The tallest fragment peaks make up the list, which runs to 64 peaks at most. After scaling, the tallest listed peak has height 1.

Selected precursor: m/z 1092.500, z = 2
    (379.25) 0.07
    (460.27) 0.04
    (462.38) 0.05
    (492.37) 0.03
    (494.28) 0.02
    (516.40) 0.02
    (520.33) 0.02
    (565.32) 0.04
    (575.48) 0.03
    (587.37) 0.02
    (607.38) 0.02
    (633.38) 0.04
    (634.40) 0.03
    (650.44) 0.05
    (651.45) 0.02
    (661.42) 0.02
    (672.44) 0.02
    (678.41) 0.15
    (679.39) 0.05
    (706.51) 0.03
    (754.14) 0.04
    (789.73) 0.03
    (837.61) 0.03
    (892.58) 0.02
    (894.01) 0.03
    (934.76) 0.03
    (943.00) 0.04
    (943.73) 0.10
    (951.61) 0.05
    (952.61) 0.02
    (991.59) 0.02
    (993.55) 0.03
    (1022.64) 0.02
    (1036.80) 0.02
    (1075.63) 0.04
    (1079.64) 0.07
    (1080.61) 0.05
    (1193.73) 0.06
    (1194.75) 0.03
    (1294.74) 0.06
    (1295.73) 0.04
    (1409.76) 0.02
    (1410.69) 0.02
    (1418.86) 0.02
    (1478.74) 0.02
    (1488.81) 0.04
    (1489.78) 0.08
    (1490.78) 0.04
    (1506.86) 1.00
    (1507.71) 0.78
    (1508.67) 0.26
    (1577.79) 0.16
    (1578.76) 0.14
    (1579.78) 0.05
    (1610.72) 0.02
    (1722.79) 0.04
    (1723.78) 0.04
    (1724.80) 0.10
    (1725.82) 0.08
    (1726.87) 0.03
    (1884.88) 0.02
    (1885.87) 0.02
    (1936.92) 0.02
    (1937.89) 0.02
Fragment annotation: 462.38 -> y4; 575.48 -> y5; 706.51 -> y6; 837.61 -> y7; 951.61 -> y8; 1022.64 -> y9; 1079.64 -> y10; 1193.73 -> y11; 1294.74 -> y12; 1409.76 -> y13; 1506.86 -> y14; 754.14 -> y14^2; 1577.79 -> y15; 1724.80 -> y16; 943.00 -> y17^2; 460.27 -> b3; 607.38 -> b4; 678.41 -> b5; 991.59 -> b8; 1478.74 -> b13; 1722.79 -> b15; 1936.92 -> b17; 1488.81 -> y14-H2O; 1489.78 -> y14-NH3; 661.42 -> b5-NH3; 650.44 -> a5; 679.39 -> b5+i; 952.61 -> y8+i; 1080.61 -> y10+i; 1194.75 -> y11+i; 1295.73 -> y12+i; 1410.69 -> y13+i; 1490.78 -> y14-NH3+i; 1507.71 -> y14+i; 1578.76 -> y15+i; 1723.78 -> b15+i; 1725.82 -> y16+i; 1937.89 -> b17+i
Likeliest peptide: IWC[+57.0215]FAPDTNGANMMIDVTK
Chance of being right: 99%
Molecular formula: C95H146N24O29S3
Explained intensity: 78%
Cleavages seen: 15 of 18
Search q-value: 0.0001
Observed mass: 2182.985 Da

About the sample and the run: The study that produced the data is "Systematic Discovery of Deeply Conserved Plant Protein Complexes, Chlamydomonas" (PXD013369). The sample was prepared from Chlamydomonas reinhardtii. Sample conditions: run type: fraction series; material: whole cells; fraction: 50. The protease used was trypsin. The method of fragmentation was CID. MS2 resolution: low (0.5 m/z tolerance).